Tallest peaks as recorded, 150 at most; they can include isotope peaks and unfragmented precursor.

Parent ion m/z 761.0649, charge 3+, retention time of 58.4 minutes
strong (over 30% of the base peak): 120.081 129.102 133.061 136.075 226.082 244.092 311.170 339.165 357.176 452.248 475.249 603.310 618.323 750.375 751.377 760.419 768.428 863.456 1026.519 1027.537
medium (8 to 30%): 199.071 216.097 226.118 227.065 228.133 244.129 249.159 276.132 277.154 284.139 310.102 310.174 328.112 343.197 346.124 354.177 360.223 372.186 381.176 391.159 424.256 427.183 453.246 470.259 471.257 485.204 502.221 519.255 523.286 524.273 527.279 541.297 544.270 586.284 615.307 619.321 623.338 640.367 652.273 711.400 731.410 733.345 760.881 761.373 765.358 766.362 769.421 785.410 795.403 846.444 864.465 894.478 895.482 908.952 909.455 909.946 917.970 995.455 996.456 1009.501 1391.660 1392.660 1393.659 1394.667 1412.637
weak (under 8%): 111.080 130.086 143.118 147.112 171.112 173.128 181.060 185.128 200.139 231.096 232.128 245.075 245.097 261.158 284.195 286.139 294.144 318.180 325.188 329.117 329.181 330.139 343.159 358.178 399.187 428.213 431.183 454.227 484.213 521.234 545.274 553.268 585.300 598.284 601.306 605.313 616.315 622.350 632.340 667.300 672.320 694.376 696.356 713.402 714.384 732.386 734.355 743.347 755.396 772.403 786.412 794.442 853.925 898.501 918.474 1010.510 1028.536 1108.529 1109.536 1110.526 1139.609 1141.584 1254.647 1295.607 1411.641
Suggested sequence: ENIIAVATTNNLYIFQDKVN picked at isotope +1
Estimated confidence: fairly confident
Modifications: none | Molecular formula: C102H162N26O33 | Share of listed intensity explained: 54% | Bond coverage: 16 of 19 | Order taken from the database: E1-N2, T8-N10
Peaks accounted for: immonium F = 120.081; y1 = 133.061; immonium Y = 136.075; internal-AV-CO = 143.118; internal-AV = 171.112; internal-IA = 185.128; internal-NI-CO = 200.139; a2 = 216.097; b2-H2O = 226.082; b2-NH3 = 227.065; internal-NI = 228.133; y2 = 232.128; b2 = 244.092; internal-DK = 244.129; b2 13C = 245.097; internal-LY-CO = 249.159; internal-IF = 261.158; internal-FQ = 276.132; internal-LY = 277.154; internal-IAV = 284.195; a3 = 329.181; internal-TNN = 330.139; b3-H2O = 339.165; y3-NH3 = 343.197; b3 = 357.176; b3 13C = 358.178; y3 = 360.223; internal-QDK = 372.186; internal-FQD = 391.159; internal-TTNN = 431.183; b4-H2O = 452.248; b4 = 470.259; internal-QDKV = 471.257; y4 = 475.249; internal-FQDK = 519.255; b5-H2O = 523.286; b5-NH3 = 524.273; b5 = 541.297; y5-H2O = 585.300; y5-NH3 = 586.284; y5 = 603.310; y10-H2O 2+ = 618.323; b6-H2O = 622.350; b6-NH3 = 623.338; b6 = 640.367; b7-NH3 = 694.376; b7 = 711.400; y6-NH3 = 733.345; y6 = 750.375; y6 13C = 751.377; b8-H2O = 794.442; y7 = 863.456; y7 13C = 864.465; y8-NH3 = 1009.501; y8-NH3 13C = 1010.510; y8 = 1026.519; b10 = 1027.537; b10 13C = 1028.536; y9 = 1139.609; b11 = 1141.584

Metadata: In terms of species, the sample is from Homo sapiens. Fragmented using HCD.